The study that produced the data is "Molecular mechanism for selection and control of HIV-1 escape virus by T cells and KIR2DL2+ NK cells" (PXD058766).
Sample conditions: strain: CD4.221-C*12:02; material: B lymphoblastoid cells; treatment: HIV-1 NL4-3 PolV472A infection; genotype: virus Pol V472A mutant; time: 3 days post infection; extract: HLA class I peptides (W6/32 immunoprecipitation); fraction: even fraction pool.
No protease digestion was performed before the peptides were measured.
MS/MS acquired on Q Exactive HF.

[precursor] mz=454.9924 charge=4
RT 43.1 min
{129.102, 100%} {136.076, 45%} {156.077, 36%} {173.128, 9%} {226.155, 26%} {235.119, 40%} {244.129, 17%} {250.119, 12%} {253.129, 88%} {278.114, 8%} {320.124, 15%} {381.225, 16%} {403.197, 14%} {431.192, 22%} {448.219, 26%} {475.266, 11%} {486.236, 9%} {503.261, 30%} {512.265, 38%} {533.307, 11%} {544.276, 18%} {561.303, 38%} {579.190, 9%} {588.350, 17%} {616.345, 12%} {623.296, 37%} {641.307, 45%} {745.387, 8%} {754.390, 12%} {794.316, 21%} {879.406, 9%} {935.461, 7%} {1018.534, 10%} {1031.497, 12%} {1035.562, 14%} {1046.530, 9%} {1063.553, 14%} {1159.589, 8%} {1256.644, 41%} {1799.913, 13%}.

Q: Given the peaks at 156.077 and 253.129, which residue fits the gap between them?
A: The peaks are 97.052 apart, matching proline (P) with residue mass 97.053.

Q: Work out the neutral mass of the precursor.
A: Computed: 1815.940 Da. Method: (m/z − 1.00728) × 4.

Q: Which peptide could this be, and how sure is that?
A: KDGFIPKNYIEMKPH
Posterior probability: 99%

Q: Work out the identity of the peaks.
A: y1 156.077 | y2 253.129 | y3 381.225 | y4 512.265 | y5 641.307 | y6 754.390 | y8 1031.497 | y9 1159.589 | y10 1256.644 | b2 244.129 | b4 448.219 | b5 561.303 | b9 1063.553 | y2-H2O 235.119 | y5-H2O 623.296 | b4-NH3 431.192 | b5-NH3 544.276 | b9-NH3 1046.530 | a5 533.307 | a9 1035.562 | internal-PK 226.155 | internal-NY-CO 250.119 | internal-NY 278.114 | internal-DGF 320.124 | internal-EMKP 486.236 | internal-PKNY 503.261 | internal-PKNYI 616.345 | internal-PKNYIE 745.387 | Y immonium 136.076

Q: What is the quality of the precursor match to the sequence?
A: Theory gives m/z 454.9908; the error is then +3.5 ppm.

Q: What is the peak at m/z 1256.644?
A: The peak at m/z 1256.644 comes from y10, that is, the last 10 residues (PKNYIEMKPH), charge 1+.

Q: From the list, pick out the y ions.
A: y1, y2, y3, y4, y5, y6, y8, y9 and y10.